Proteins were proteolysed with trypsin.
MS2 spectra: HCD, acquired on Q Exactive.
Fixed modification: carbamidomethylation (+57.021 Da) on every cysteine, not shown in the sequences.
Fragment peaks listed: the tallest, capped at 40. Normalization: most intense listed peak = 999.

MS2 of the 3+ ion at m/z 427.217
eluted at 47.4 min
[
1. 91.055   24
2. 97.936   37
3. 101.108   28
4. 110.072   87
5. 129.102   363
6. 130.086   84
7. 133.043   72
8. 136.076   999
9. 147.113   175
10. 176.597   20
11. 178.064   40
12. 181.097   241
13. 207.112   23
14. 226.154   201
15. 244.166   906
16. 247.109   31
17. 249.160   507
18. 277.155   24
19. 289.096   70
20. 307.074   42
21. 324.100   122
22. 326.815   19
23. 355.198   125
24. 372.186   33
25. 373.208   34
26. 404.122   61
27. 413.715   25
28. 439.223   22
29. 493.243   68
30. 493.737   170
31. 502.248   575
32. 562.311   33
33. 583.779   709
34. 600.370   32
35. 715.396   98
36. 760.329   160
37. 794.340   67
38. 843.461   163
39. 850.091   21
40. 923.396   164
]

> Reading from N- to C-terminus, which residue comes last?
Residue: lysine (K).

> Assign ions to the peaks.
imm(K) at 101.108 | y1-H2O+ at 129.102 | y1-NH3+ at 130.086 | imm(C(cam)) at 133.043 | imm(Y) at 136.076 | y1+ at 147.113 | y2-H2O+ at 226.154 | y2+ at 244.166 | a2+ at 249.160 | b2+ at 277.155 | int(CQ) at 289.096 | int(YC) at 324.100 | y3-H2O+ at 355.198 | int(QDK) at 372.186 | y3+ at 373.208 | int(CQD) at 404.122 | y7-NH3++ at 413.715 | y8-H2O++ at 493.243 | y8-NH3++ at 493.737 | y8++ at 502.248 | y9++ at 583.779 | y5+ at 600.370 | y6+ at 715.396 | y7+ at 843.461

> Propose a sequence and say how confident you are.
1) LYCQDKVEPK 99%

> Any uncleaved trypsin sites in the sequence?
Yes; the enzyme missed 1, after K6.

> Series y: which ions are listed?
y1, y2, y3, y5, y6, y7, y8 and y9.

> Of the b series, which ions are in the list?
b2.